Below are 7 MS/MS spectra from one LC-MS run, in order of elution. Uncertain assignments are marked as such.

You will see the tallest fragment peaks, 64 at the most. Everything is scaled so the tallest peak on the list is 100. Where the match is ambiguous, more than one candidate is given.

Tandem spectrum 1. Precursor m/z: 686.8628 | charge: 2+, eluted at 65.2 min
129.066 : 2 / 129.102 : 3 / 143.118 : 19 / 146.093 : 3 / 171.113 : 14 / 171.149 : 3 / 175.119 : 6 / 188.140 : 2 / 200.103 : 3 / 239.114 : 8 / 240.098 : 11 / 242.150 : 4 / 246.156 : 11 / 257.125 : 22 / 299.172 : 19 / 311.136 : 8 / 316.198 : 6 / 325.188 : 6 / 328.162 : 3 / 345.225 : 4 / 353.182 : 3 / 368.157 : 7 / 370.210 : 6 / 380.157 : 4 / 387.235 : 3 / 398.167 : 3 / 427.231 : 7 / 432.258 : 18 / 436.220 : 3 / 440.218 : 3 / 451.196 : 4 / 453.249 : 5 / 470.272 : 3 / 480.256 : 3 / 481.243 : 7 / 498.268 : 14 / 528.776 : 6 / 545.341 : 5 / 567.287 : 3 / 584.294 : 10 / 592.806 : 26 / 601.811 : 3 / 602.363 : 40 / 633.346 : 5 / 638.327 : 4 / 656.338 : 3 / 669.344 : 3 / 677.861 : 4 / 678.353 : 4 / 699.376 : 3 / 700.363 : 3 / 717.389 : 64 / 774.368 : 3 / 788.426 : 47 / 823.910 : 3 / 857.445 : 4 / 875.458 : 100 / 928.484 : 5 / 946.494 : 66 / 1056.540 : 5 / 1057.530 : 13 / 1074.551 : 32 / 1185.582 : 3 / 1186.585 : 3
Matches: {"GLQQASAN(+0.98)GISVAR": 0.99}
Mods: deamidation on N8; Backbone bonds with an ion: 12 of 13; Residues whose order the peaks leave open: G1-L2
Fragment assignments:
129.066 : 2 ? / 129.102 : 3 ? / 143.118 : 19 a2 / 146.093 : 3 ? / 171.113 : 14 b2 / 171.149 : 3 ? / 175.119 : 6 y1 / 188.140 : 2 ? / 200.103 : 3 int. QA / 239.114 : 8 ? / 240.098 : 11 ? / 242.150 : 4 int. LQ / 246.156 : 11 y2 / 257.125 : 22 int. QQ / 299.172 : 19 b3 / 311.136 : 8 ? / 316.198 : 6 ? / 325.188 : 6 ? / 328.162 : 3 int. QQA / 345.225 : 4 y3 / 353.182 : 3 ? / 368.157 : 7 ? / 370.210 : 6 int. LQQ / 380.157 : 4 ? / 387.235 : 3 ? / 398.167 : 3 ? / 427.231 : 7 b4 / 432.258 : 18 y4 / 436.220 : 3 ? / 440.218 : 3 ? / 451.196 : 4 ? / 453.249 : 5 ? / 470.272 : 3 a5 / 480.256 : 3 b5-H2O / 481.243 : 7 b5-NH3 / 498.268 : 14 b5 / 528.776 : 6 y11-H2O^2 / 545.341 : 5 y5 / 567.287 : 3 b6-H2O / 584.294 : 10 ? / 592.806 : 26 y12-H2O^2 / 601.811 : 3 y12^2 / 602.363 : 40 y6 / 633.346 : 5 ? / 638.327 : 4 b7-H2O / 656.338 : 3 b7 / 669.344 : 3 ? / 677.861 : 4 precursor-H2O^2 / 678.353 : 4 precursor-NH3^2 / 699.376 : 3 y7-H2O / 700.363 : 3 y7-NH3 / 717.389 : 64 y7 / 774.368 : 3 ? / 788.426 : 47 y8 / 823.910 : 3 ? / 857.445 : 4 y9-H2O / 875.458 : 100 y9 / 928.484 : 5 y10-H2O / 946.494 : 66 y10 / 1056.540 : 5 y11-H2O / 1057.530 : 13 y11-NH3 / 1074.551 : 32 y11 / 1185.582 : 3 y12-NH3 / 1186.585 : 3 y12-NH3+i

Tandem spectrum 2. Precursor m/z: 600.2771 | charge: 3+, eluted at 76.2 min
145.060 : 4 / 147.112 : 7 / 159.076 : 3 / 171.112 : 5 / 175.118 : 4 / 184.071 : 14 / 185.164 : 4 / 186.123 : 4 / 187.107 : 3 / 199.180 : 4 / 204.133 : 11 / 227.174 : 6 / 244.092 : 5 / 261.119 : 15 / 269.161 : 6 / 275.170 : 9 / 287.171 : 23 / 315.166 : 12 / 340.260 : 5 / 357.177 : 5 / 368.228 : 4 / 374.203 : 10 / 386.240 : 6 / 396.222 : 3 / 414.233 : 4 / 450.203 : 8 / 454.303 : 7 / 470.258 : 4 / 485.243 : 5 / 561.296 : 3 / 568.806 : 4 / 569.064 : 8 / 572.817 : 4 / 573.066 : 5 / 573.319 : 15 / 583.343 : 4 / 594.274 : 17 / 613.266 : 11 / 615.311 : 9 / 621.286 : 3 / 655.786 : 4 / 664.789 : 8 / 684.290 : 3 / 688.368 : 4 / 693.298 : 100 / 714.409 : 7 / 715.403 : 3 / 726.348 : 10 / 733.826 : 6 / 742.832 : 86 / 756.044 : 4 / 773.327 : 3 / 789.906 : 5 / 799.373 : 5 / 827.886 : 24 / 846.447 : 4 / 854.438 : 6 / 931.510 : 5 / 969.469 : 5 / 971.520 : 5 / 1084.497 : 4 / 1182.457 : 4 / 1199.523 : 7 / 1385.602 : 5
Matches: no peptide assigned

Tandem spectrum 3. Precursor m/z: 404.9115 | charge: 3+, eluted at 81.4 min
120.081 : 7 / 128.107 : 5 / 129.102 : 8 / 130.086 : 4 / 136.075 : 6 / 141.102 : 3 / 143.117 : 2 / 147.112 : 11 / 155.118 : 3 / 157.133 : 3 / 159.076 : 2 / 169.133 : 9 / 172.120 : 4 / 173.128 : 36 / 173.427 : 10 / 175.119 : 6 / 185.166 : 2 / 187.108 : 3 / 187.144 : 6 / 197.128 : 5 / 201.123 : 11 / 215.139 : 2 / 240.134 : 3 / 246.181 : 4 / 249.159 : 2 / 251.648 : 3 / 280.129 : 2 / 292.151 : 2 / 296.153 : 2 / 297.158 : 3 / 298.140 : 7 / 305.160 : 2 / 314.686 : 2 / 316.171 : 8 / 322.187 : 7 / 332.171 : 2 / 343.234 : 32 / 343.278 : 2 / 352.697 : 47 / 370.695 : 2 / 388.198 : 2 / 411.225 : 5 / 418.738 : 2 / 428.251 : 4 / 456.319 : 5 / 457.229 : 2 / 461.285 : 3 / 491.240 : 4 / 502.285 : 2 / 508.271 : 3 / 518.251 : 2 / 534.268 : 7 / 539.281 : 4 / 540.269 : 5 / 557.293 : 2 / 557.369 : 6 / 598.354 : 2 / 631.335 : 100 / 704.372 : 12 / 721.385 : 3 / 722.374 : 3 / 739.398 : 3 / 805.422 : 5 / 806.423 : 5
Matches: {"QK(+58.01)IEVTIPVK": 0.75}
Fragment assignments:
120.081 : 7 ? / 128.107 : 5 ? / 129.102 : 8 y1-H2O / 130.086 : 4 y1-NH3 / 136.075 : 6 ? / 141.102 : 3 ? / 143.117 : 2 ? / 147.112 : 11 y1 / 155.118 : 3 ? / 157.133 : 3 ? / 159.076 : 2 ? / 169.133 : 9 ? / 172.120 : 4 y3^2 / 173.128 : 36 ? / 173.427 : 10 ? / 175.119 : 6 ? / 185.166 : 2 ? / 187.108 : 3 ? / 187.144 : 6 ? / 197.128 : 5 ? / 201.123 : 11 ? / 215.139 : 2 ? / 240.134 : 3 ? / 246.181 : 4 y2 / 249.159 : 2 ? / 251.648 : 3 ? / 280.129 : 2 ? / 292.151 : 2 ? / 296.153 : 2 ? / 297.158 : 3 b2-H2O / 298.140 : 7 b2-NH3 / 305.160 : 2 ? / 314.686 : 2 ? / 316.171 : 8 ? / 322.187 : 7 ? / 332.171 : 2 ? / 343.234 : 32 y3 / 343.278 : 2 ? / 352.697 : 47 ? / 370.695 : 2 b6-NH3^2 / 388.198 : 2 ? / 411.225 : 5 b3-NH3 / 418.738 : 2 ? / 428.251 : 4 b3 / 456.319 : 5 y4 / 457.229 : 2 ? / 461.285 : 3 ? / 491.240 : 4 ? / 502.285 : 2 ? / 508.271 : 3 ? / 518.251 : 2 ? / 534.268 : 7 ? / 539.281 : 4 b4-H2O / 540.269 : 5 b4-NH3 / 557.293 : 2 b4 / 557.369 : 6 y5 / 598.354 : 2 ? / 631.335 : 100 ? / 704.372 : 12 ? / 721.385 : 3 ? / 722.374 : 3 ? / 739.398 : 3 b6-H2O / 805.422 : 5 ? / 806.423 : 5 ?

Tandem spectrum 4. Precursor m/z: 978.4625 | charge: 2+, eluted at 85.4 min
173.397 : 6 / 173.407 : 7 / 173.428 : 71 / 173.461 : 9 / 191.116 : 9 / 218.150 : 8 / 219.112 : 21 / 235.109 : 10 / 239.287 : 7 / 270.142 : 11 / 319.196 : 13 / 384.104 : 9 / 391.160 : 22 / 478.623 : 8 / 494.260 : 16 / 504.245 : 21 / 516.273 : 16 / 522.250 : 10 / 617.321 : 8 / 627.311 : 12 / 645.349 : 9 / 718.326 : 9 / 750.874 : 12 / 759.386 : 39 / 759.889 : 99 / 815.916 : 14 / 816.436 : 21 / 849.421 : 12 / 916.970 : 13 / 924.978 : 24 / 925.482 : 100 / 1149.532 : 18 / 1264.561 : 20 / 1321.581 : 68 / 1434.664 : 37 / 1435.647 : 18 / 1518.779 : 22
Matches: {"YASSILGN(+0.98)GNESDQSLTAK": 0.90}
Mods: deamidation on N8; Backbone bonds with an ion: 8 of 18; Organism: Enterocloster hominis; Residues whose order the peaks leave open: Y1-A2, S3-I5, G9-E11, S12-L16, A18-K19
Fragment assignments:
173.397 : 6 ? / 173.407 : 7 ? / 173.428 : 71 ? / 173.461 : 9 ? / 191.116 : 9 ? / 218.150 : 8 y2 / 219.112 : 21 ? / 235.109 : 10 b2 / 239.287 : 7 ? / 270.142 : 11 ? / 319.196 : 13 y3 / 384.104 : 9 ? / 391.160 : 22 b4-H2O / 478.623 : 8 ? / 494.260 : 16 a5 / 504.245 : 21 b5-H2O / 516.273 : 16 ? / 522.250 : 10 b5 / 617.321 : 8 b6-H2O / 627.311 : 12 ? / 645.349 : 9 ? / 718.326 : 9 ? / 750.874 : 12 ? / 759.386 : 39 ? / 759.889 : 99 ? / 815.916 : 14 ? / 816.436 : 21 ? / 849.421 : 12 y8 / 916.970 : 13 ? / 924.978 : 24 ? / 925.482 : 100 ? / 1149.532 : 18 y11 / 1264.561 : 20 y12 / 1321.581 : 68 y13 / 1434.664 : 37 y14 / 1435.647 : 18 ? / 1518.779 : 22 ?

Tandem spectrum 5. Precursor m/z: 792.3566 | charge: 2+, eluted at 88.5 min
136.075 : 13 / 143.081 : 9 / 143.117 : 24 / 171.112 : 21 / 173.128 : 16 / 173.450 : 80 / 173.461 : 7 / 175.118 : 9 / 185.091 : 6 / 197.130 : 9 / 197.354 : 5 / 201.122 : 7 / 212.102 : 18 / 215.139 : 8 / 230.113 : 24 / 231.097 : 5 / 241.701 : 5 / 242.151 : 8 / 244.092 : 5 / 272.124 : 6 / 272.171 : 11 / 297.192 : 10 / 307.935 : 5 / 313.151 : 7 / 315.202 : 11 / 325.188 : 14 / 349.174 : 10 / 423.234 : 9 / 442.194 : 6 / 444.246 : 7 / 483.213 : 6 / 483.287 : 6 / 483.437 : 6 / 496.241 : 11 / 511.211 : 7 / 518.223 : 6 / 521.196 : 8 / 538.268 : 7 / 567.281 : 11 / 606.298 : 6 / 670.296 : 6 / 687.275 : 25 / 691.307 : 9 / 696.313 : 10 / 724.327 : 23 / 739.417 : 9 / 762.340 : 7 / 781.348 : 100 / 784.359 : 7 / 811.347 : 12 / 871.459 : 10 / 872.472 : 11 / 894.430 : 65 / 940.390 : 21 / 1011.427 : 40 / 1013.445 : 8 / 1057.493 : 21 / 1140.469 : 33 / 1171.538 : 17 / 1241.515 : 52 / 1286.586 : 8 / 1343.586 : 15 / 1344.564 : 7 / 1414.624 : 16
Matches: {"AASITEAEDEAFS(+27.99)SK": 0.45, "AASITEAEDEAFSS(+27.99)K": 0.45}
Organism: Enterocloster hominis
Fragment assignments (best match):
136.075 : 13 ? / 143.081 : 9 b2 / 143.117 : 24 ? / 171.112 : 21 ? / 173.128 : 16 ? / 173.450 : 80 ? / 173.461 : 7 ? / 175.118 : 9 ? / 185.091 : 6 ? / 197.130 : 9 ? / 197.354 : 5 ? / 201.122 : 7 ? / 212.102 : 18 b3-H2O / 215.139 : 8 ? / 230.113 : 24 b3 / 231.097 : 5 ? / 241.701 : 5 ? / 242.151 : 8 ? / 244.092 : 5 ? / 272.124 : 6 ? / 272.171 : 11 ? / 297.192 : 10 ? / 307.935 : 5 ? / 313.151 : 7 ? / 315.202 : 11 ? / 325.188 : 14 b4-H2O / 349.174 : 10 y3 / 423.234 : 9 ? / 442.194 : 6 ? / 444.246 : 7 b5 / 483.213 : 6 ? / 483.287 : 6 ? / 483.437 : 6 ? / 496.241 : 11 y4 / 511.211 : 7 ? / 518.223 : 6 ? / 521.196 : 8 ? / 538.268 : 7 ? / 567.281 : 11 y5 / 606.298 : 6 ? / 670.296 : 6 ? / 687.275 : 25 ? / 691.307 : 9 ? / 696.313 : 10 y6 / 724.327 : 23 ? / 739.417 : 9 ? / 762.340 : 7 ? / 781.348 : 100 ? / 784.359 : 7 ? / 811.347 : 12 y7 / 871.459 : 10 ? / 872.472 : 11 ? / 894.430 : 65 ? / 940.390 : 21 y8 / 1011.427 : 40 y9 / 1013.445 : 8 ? / 1057.493 : 21 ? / 1140.469 : 33 y10 / 1171.538 : 17 ? / 1241.515 : 52 y11 / 1286.586 : 8 ? / 1343.586 : 15 ? / 1344.564 : 7 ? / 1414.624 : 16 ?

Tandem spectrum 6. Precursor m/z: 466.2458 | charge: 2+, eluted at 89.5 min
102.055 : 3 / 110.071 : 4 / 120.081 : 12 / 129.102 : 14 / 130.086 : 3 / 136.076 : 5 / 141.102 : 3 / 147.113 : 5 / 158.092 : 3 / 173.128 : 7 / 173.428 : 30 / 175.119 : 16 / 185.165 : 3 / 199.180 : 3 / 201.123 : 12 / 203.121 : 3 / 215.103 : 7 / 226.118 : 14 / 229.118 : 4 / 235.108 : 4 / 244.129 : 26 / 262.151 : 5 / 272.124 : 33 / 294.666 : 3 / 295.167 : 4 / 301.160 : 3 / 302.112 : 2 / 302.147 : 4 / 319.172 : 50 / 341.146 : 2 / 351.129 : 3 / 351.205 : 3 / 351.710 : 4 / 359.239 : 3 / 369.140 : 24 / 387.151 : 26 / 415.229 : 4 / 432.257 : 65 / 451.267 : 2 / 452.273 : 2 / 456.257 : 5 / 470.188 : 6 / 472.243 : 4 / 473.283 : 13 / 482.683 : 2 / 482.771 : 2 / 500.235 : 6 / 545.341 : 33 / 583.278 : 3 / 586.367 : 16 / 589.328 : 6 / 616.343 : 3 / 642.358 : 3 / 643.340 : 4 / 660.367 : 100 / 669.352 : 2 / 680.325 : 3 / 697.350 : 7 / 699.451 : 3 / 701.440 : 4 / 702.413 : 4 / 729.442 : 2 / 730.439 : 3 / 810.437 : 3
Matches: {"(+27.99)-SGVDIIGSR": 0.85}
Mods: formylation on the N-terminus; Backbone bonds with an ion: 6 of 8; Organism: Enterocloster citroniae; Residues whose order the peaks leave open: S1-V3
Fragment assignments:
102.055 : 3 ? / 110.071 : 4 ? / 120.081 : 12 ? / 129.102 : 14 ? / 130.086 : 3 ? / 136.076 : 5 ? / 141.102 : 3 ? / 147.113 : 5 ? / 158.092 : 3 y1-NH3 / 173.128 : 7 ? / 173.428 : 30 ? / 175.119 : 16 y1 / 185.165 : 3 ? / 199.180 : 3 ? / 201.123 : 12 int. DI-CO / 203.121 : 3 ? / 215.103 : 7 int. VD / 226.118 : 14 ? / 229.118 : 4 int. DI / 235.108 : 4 ? / 244.129 : 26 a3 / 262.151 : 5 y2 / 272.124 : 33 b3 / 294.666 : 3 ? / 295.167 : 4 ? / 301.160 : 3 y3-H2O / 302.112 : 2 ? / 302.147 : 4 y3-NH3 / 319.172 : 50 y3 / 341.146 : 2 ? / 351.129 : 3 ? / 351.205 : 3 ? / 351.710 : 4 ? / 359.239 : 3 ? / 369.140 : 24 b4-H2O / 387.151 : 26 b4 / 415.229 : 4 y4-NH3 / 432.257 : 65 y4 / 451.267 : 2 ? / 452.273 : 2 ? / 456.257 : 5 ? / 470.188 : 6 ? / 472.243 : 4 a5 / 473.283 : 13 ? / 482.683 : 2 ? / 482.771 : 2 ? / 500.235 : 6 b5 / 545.341 : 33 y5 / 583.278 : 3 ? / 586.367 : 16 ? / 589.328 : 6 ? / 616.343 : 3 ? / 642.358 : 3 y6-H2O / 643.340 : 4 y6-NH3 / 660.367 : 100 y6 / 669.352 : 2 ? / 680.325 : 3 ? / 697.350 : 7 ? / 699.451 : 3 ? / 701.440 : 4 ? / 702.413 : 4 ? / 729.442 : 2 ? / 730.439 : 3 ? / 810.437 : 3 ?

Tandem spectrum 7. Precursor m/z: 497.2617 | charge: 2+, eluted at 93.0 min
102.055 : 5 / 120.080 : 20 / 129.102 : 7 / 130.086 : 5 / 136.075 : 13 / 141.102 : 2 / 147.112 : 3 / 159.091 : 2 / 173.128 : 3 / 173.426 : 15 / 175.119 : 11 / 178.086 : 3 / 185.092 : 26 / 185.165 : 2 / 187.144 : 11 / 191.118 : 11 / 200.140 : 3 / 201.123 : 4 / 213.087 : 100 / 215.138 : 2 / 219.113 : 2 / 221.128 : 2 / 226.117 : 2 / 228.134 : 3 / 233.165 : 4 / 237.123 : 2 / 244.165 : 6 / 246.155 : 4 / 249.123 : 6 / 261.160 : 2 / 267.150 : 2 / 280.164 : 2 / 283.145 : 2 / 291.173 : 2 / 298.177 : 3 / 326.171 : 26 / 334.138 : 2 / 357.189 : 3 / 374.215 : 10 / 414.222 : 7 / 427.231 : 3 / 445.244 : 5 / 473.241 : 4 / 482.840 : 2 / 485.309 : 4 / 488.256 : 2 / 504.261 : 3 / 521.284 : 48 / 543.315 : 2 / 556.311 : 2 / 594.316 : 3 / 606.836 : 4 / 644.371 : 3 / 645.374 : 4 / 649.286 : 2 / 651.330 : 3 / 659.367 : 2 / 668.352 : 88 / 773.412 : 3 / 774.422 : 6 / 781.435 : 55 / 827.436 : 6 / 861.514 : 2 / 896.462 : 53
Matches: {"PDIFFQAR": 0.99}
Mods: none; Backbone bonds with an ion: 7 of 7; Residues whose order the peaks leave open: none
Fragment assignments:
102.055 : 5 ? / 120.080 : 20 immonium F / 129.102 : 7 ? / 130.086 : 5 ? / 136.075 : 13 ? / 141.102 : 2 ? / 147.112 : 3 ? / 159.091 : 2 ? / 173.128 : 3 ? / 173.426 : 15 ? / 175.119 : 11 y1 / 178.086 : 3 ? / 185.092 : 26 a2 / 185.165 : 2 ? / 187.144 : 11 ? / 191.118 : 11 ? / 200.140 : 3 ? / 201.123 : 4 ? / 213.087 : 100 b2 / 215.138 : 2 ? / 219.113 : 2 ? / 221.128 : 2 ? / 226.117 : 2 ? / 228.134 : 3 ? / 233.165 : 4 int. IF-CO / 237.123 : 2 ? / 244.165 : 6 ? / 246.155 : 4 y2 / 249.123 : 6 ? / 261.160 : 2 int. IF / 267.150 : 2 ? / 280.164 : 2 ? / 283.145 : 2 ? / 291.173 : 2 ? / 298.177 : 3 a3 / 326.171 : 26 b3 / 334.138 : 2 ? / 357.189 : 3 y3-NH3 / 374.215 : 10 y3 / 414.222 : 7 ? / 427.231 : 3 ? / 445.244 : 5 a4 / 473.241 : 4 b4 / 482.840 : 2 ? / 485.309 : 4 ? / 488.256 : 2 precursor-H2O^2 / 504.261 : 3 y4-NH3 / 521.284 : 48 y4 / 543.315 : 2 ? / 556.311 : 2 ? / 594.316 : 3 ? / 606.836 : 4 ? / 644.371 : 3 ? / 645.374 : 4 ? / 649.286 : 2 ? / 651.330 : 3 y5-NH3 / 659.367 : 2 ? / 668.352 : 88 y5 / 773.412 : 3 ? / 774.422 : 6 ? / 781.435 : 55 y6 / 827.436 : 6 ? / 861.514 : 2 ? / 896.462 : 53 y7

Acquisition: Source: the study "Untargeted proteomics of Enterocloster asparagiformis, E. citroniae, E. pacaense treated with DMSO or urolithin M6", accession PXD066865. The digest was prepared with trypsin. Instrument | Orbitrap Fusion.